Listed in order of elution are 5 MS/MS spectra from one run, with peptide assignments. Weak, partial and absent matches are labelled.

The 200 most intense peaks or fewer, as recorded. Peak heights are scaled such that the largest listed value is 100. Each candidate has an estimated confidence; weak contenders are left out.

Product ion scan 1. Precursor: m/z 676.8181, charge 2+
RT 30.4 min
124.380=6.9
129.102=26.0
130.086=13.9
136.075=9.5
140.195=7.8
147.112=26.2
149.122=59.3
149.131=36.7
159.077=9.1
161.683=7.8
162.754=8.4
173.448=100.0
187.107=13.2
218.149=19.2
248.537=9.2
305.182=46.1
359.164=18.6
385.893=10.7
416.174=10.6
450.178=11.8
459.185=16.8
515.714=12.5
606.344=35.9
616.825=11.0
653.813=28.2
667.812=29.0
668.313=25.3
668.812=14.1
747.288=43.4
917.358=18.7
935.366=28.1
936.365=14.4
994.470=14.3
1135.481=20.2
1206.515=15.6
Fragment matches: y1 at 147.112, y2 at 218.149, y3 at 305.182, y6 at 606.344, y10 at 994.470, b3 at 359.164, b7 at 747.288, b9 at 935.366, b11 at 1135.481, b12 at 1206.515, y1-H2O at 129.102, y1-NH3 at 130.086, b9-H2O at 917.358, b9-H2O²⁺ at 459.185, p-H2O²⁺ at 667.812, int(SA) at 159.077, p-H2O²⁺+i at 668.313, p-H2O²⁺+2i at 668.812, b9+i at 936.365
Match: RSDSAS(fo)DTSISAK
Confidence in the match: about even
Also possible: RSDS(fo)ASDTSISAK (about even)
Same sequence; the site is what is uncertain.

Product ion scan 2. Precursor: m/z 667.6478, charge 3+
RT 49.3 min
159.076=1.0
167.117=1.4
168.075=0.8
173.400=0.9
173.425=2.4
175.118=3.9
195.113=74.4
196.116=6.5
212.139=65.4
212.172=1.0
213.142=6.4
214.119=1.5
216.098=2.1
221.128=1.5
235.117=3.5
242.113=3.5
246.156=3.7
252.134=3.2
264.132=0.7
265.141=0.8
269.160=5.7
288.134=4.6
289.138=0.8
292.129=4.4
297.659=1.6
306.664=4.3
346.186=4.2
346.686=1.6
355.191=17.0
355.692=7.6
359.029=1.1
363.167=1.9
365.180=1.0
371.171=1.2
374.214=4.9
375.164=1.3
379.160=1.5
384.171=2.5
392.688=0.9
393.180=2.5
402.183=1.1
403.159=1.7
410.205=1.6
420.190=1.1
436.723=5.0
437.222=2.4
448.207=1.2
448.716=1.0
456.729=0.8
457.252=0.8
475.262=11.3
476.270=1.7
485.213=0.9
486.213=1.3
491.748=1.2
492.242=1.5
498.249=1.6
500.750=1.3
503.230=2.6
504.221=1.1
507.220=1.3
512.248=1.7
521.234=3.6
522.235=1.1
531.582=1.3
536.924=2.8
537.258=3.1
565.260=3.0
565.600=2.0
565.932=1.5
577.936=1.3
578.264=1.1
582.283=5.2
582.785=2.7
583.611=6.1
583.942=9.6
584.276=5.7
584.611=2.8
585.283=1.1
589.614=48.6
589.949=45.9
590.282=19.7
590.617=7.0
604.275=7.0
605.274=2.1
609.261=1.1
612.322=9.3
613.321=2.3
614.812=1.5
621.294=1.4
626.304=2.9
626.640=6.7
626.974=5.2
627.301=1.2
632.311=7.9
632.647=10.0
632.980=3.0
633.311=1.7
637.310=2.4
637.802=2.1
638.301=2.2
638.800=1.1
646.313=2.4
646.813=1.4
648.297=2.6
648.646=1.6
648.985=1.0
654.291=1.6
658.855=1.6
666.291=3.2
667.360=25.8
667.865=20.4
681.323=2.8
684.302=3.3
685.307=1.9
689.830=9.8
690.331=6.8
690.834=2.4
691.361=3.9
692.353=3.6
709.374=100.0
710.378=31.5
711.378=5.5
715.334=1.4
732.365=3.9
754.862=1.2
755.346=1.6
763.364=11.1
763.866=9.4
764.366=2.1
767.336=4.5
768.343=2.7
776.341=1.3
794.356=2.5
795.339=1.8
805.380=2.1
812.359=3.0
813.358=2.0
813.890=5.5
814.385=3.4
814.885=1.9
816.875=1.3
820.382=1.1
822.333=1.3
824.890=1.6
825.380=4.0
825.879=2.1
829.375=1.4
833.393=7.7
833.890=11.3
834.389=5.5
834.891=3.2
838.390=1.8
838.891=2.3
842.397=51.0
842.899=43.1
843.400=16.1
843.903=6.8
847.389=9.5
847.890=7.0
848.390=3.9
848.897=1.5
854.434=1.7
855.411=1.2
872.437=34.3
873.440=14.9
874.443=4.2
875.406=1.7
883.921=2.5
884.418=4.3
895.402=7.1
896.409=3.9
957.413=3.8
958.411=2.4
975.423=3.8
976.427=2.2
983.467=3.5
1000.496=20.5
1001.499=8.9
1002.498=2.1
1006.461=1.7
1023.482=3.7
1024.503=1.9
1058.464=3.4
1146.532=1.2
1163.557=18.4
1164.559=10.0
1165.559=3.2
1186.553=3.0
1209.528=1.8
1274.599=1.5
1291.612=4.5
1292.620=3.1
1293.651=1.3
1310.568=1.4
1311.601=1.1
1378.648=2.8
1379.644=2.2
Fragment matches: y1 at 175.118, y2 at 246.156, y3 at 374.214, y4 at 475.262, y5 at 612.322, y5²⁺ at 306.664, y6 at 709.374, y6²⁺ at 355.191, y7 at 872.437, y7²⁺ at 436.723, y8 at 1000.496, y8²⁺ at 500.750, y9 at 1163.557, y9²⁺ at 582.283, y10 at 1291.612, y10²⁺ at 646.313, y11 at 1378.648, y11²⁺ at 689.830, y12²⁺ at 763.364, y13²⁺ at 813.890, y14²⁺ at 842.397, y4-H2O at 457.252, y5-H2O²⁺ at 297.659, y6-H2O at 691.361, y6-NH3 at 692.353, y6-H2O²⁺ at 346.186, y7-H2O at 854.434, y7-NH3 at 855.411, y8-NH3 at 983.467, y8-H2O²⁺ at 491.748, y8-NH3²⁺ at 492.242, y9-NH3 at 1146.532, y10-NH3 at 1274.599, y10-H2O²⁺ at 637.310, y10-NH3²⁺ at 637.802, y13-NH3²⁺ at 805.380, y14-H2O²⁺ at 833.393, y14-NH3²⁺ at 833.890, int(GT) at 159.076, int(SQ) at 216.098, int(PH) at 235.117, int(QY) at 292.129, int(FSQ) at 363.167, int(SQY) at 379.160, int(GTFS) at 393.180, int(QYQ) at 420.190, int(SQYQ) at 507.220, y6-H2O²⁺+i at 346.686, y6²⁺+i at 355.692, y7²⁺+i at 437.222, y4+i at 476.270, y9²⁺+i at 582.785, y5+i at 613.321, y10-NH3²⁺+i at 638.301, y10-NH3²⁺+2i at 638.800, y10²⁺+i at 646.813, y11²⁺+i at 690.331, y11²⁺+2i at 690.834, y6+i at 710.378, y6+2i at 711.378, y12²⁺+i at 763.866, y12²⁺+2i at 764.366, y13²⁺+i at 814.385, y13²⁺+2i at 814.885, y14-NH3²⁺+i at 834.389, y14-NH3²⁺+2i at 834.891, y14²⁺+i at 842.899, y14²⁺+2i at 843.400, y14²⁺+3i at 843.903, y7+i at 873.440, y7+2i at 874.443, y8+i at 1001.499, y8+2i at 1002.498, y9+i at 1164.559, y9+2i at 1165.559, y10+i at 1292.620, y11+i at 1379.644
Match: K(ac)M(ox)GTFSQYQYPHTQAR
Confidence in the match: highly likely
Also possible: (ac)-KM(ox)GTFSQYQYPHTQAR (less likely)
Same sequence; the site is what is uncertain.
Calculated mass: 1999.9210 Da
Backbone bonds with an ion: 14 of 15
Order taken from the database: K1-M2

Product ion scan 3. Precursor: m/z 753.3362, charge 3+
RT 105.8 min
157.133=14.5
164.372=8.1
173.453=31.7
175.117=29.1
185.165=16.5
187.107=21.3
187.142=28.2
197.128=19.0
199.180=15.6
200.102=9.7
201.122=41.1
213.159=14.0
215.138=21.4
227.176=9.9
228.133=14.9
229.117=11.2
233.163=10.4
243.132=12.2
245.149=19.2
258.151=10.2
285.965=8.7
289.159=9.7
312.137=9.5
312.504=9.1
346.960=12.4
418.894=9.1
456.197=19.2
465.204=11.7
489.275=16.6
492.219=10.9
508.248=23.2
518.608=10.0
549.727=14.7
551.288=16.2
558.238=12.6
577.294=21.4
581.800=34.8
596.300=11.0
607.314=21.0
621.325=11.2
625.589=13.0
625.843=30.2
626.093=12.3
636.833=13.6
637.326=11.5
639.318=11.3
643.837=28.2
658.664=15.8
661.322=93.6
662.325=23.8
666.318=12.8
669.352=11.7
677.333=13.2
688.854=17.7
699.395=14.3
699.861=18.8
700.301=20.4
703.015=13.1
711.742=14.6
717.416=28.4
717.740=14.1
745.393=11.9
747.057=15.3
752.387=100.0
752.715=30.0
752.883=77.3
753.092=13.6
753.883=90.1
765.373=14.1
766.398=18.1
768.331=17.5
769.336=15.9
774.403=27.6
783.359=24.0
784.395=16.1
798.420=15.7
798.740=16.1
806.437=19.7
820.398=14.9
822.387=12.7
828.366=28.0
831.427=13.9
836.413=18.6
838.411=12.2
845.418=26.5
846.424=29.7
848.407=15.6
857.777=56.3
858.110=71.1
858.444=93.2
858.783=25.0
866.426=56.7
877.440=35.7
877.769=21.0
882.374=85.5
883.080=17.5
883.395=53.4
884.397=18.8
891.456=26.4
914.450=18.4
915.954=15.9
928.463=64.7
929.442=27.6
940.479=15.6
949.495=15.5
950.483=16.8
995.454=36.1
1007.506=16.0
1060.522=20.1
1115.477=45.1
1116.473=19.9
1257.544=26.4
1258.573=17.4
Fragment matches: y1 at 175.117, y4 at 508.248, y5 at 607.314, y6 at 768.331, y7 at 882.374, y8 at 995.454, y10 at 1257.544, b7 at 700.301, b8 at 828.366, b9²⁺ at 465.204, b11 at 1115.477, b11²⁺ at 558.238, b9-H2O²⁺ at 456.197, b10-NH3²⁺ at 492.219, b11-NH3²⁺ at 549.727, y6+i at 769.336, b11+i at 1116.473
Match: RGQEGGDQTADFINC[+58.0055]VAFDR picked at isotope +1
Confidence in the match: highly likely
Also possible: none in contention

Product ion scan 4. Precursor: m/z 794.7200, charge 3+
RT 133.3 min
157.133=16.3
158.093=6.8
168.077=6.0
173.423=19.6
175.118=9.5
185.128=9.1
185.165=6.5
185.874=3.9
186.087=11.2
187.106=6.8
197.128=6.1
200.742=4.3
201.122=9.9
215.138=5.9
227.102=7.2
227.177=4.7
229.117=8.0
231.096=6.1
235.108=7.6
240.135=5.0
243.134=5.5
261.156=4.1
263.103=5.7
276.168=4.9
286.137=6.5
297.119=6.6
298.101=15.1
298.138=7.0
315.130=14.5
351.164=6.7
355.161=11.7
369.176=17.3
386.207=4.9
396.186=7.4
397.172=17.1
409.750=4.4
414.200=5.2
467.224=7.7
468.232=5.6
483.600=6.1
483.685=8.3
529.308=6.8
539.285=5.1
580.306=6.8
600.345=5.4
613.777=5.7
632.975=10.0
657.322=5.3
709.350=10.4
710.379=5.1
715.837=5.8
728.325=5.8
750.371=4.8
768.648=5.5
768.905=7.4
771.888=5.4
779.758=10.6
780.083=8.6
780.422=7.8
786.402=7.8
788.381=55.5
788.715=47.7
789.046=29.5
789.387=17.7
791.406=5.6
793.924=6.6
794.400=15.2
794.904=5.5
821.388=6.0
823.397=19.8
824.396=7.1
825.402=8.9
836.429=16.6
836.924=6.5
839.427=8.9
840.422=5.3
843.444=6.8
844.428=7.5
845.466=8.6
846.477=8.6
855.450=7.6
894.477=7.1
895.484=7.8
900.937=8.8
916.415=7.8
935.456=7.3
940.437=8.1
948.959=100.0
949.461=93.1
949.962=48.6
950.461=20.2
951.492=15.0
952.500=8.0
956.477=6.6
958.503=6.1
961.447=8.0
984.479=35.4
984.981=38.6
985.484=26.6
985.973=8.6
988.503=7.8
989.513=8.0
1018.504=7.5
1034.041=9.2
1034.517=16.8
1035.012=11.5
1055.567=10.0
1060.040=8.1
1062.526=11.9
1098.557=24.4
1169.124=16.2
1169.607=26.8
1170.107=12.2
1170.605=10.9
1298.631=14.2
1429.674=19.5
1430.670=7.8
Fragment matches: y1 at 175.118, y4 at 580.306, y5 at 709.350, y6 at 823.397, y7 at 951.492, y8 at 1098.557, y9 at 1169.607, y10 at 1298.631, y11 at 1429.674, y12²⁺ at 771.888, y15²⁺ at 948.959, y16²⁺ at 984.479, b2 at 186.087, b3 at 315.130, b4 at 414.200, y15-NH3²⁺ at 940.437, b2-H2O at 168.077, b3-H2O at 297.119, b3-NH3 at 298.101, b4-H2O at 396.186, b4-NH3 at 397.172, b5-H2O at 467.224, b8-H2O at 821.388, b9-NH3 at 935.456, a2 at 158.093, p-H2O³⁺ at 788.381, int(EV-CO) at 201.122, int(LE-CO) at 215.138, int(PE) at 227.102, int(EV) at 229.117, int(LE) at 243.134, int(FK) at 276.168, int(GEV) at 286.137, int(APE) at 298.138, int(PEQ) at 355.161, int(PEQIME) at 728.325, p-H2O³⁺+i at 788.715, p-H2O³⁺+2i at 789.046, p-H2O³⁺+3i at 789.387, y6+i at 824.396, y15²⁺+i at 949.461, y15²⁺+2i at 949.962, y15²⁺+3i at 950.461, y7+i at 952.500, y16²⁺+i at 984.981, y16²⁺+2i at 985.484, y9+i at 1170.605, y11+i at 1430.670
Match: QGEVAPEQIMEAFKNEYLER picked at isotope +1
Confidence in the match: almost certain
Also possible: none in contention
Calculated mass: 2380.1369 Da
Backbone bonds with an ion: 14 of 19
Order taken from the database: Q1-G2, P6-Q8, Y17-E19

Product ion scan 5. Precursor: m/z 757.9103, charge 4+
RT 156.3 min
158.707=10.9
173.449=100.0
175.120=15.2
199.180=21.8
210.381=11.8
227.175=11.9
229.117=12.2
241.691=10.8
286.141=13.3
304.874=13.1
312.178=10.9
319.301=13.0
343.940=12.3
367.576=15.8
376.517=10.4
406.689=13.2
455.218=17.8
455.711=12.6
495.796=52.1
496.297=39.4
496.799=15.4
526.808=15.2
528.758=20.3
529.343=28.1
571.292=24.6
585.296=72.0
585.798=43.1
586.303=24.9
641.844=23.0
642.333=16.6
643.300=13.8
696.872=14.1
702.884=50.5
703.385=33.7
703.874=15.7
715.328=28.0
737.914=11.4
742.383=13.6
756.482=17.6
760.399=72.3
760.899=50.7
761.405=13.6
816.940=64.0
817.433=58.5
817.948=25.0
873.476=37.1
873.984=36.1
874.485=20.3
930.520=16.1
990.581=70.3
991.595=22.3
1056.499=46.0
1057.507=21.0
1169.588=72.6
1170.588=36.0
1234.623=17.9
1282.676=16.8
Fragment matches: y1 at 175.120, y5 at 529.343, y9 at 990.581, y9²⁺ at 495.796, y13²⁺ at 702.884, y14²⁺ at 760.399, y15²⁺ at 816.940, y16²⁺ at 873.476, b7 at 715.328, b8²⁺ at 406.689, b9²⁺ at 455.218, b10 at 1056.499, b10²⁺ at 528.758, b11 at 1169.588, b11²⁺ at 585.296, b12 at 1282.676, b12²⁺ at 641.844, int(LI-CO) at 199.180, int(LI) at 227.175, int(LD) at 229.117, int(LDG) at 286.141, y9²⁺+i at 496.297, y9²⁺+2i at 496.799, b11²⁺+i at 585.798, b11²⁺+2i at 586.303, y13²⁺+i at 703.385, y14²⁺+i at 760.899, y14²⁺+2i at 761.405, y16²⁺+i at 873.984, y16²⁺+2i at 874.485, b10+i at 1057.507, b11+i at 1170.588
Match: AAEEKGEPPFLILLDGIEDPHNLGAIIR picked at isotope +1
Confidence in the match: highly likely
Also possible: none in contention
Calculated mass: 3026.6077 Da
Backbone bonds with an ion: 12 of 27
Order taken from the database: A1-E7, G16-D19, P20-L23, G24-I27

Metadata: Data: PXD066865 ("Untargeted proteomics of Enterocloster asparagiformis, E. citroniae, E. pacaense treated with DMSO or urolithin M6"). Recorded for this sample: material: cell lysate; treatment: vehicle (DMSO); time: 4 h. The sample was digested using trypsin. The experiment used Orbitrap Fusion as its mass spectrometer.